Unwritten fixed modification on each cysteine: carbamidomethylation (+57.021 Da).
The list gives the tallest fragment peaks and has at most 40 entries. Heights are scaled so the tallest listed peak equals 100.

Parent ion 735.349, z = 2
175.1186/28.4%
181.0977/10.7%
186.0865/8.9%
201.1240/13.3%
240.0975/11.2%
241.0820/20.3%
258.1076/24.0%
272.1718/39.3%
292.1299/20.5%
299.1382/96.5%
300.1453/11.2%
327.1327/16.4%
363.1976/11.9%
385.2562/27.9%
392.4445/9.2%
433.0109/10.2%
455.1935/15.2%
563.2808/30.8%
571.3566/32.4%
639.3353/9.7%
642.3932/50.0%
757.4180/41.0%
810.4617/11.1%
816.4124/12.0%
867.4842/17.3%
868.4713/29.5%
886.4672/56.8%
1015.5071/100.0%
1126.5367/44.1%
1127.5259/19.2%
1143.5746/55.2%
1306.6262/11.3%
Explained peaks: 175.12 (y1 +R), 272.17 (y2 +P), 385.26 (y3 +L), 571.36 (y5 +SV), 642.39 (y6 +A), 757.42 (y7 +D), 886.47 (y8 +E), 1015.51 (y9 +E), 1143.57 (y10 +Q), 1306.63 (y11 +Y), 327.13 (b2 +YY), 455.19 (b3 +Q), 1126.54 (y10-NH3), 563.28 (y10-H2O^2), 299.14 (a2), 240.10 (internal QE-H2O), 258.11 (internal QE), 292.13 (internal YQ)
Call: YYQEEDASVLPR
Assignment confidence: very strong, 99%
Molecular formula: C65H96N16O23
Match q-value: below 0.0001
Source protein: Dihydroxy-acid dehydratase (ilvD, Q1LEH9)
Position in protein: 249-260
Species: Cupriavidus metallidurans
Observed mass: 1468.683 Da

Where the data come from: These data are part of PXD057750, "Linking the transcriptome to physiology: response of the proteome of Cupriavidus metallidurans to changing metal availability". The analysed material came from Cupriavidus metallidurans CH34. The protease used was trypsin. Mass spectrometer: Orbitrap Exploris 480. Fragmentation method: HCD.